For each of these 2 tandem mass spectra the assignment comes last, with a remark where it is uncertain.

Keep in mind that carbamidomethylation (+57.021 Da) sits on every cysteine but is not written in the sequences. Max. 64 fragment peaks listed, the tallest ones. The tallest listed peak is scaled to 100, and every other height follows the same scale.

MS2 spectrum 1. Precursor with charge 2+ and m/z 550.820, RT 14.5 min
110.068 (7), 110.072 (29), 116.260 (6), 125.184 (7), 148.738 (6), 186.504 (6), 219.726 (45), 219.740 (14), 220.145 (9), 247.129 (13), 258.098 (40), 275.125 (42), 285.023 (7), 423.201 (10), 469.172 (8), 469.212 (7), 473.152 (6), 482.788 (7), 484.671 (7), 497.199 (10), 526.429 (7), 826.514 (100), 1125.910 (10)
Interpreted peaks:
110.072,Imm-H
247.129,a2
275.125,b2
826.514,y7
Suggested sequence: HHAELLKPR
Certainty: 60%
Precursor neutral mass: 1099.625 Da

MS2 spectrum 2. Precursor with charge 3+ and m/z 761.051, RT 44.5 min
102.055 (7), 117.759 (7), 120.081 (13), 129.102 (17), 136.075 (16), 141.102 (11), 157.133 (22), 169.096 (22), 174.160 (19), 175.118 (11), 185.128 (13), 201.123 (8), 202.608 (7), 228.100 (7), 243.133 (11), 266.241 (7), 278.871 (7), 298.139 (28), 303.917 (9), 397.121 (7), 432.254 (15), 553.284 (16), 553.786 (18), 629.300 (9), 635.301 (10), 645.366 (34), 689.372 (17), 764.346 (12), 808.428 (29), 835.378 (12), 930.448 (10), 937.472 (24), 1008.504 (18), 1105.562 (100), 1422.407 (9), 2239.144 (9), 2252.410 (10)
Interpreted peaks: none
Suggested sequence: none found
Precursor neutral mass: 2280.131 Da

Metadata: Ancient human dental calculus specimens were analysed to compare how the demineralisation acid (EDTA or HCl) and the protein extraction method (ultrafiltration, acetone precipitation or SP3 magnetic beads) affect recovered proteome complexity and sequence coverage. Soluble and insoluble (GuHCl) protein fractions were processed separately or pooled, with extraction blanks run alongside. Cleaved with trypsin.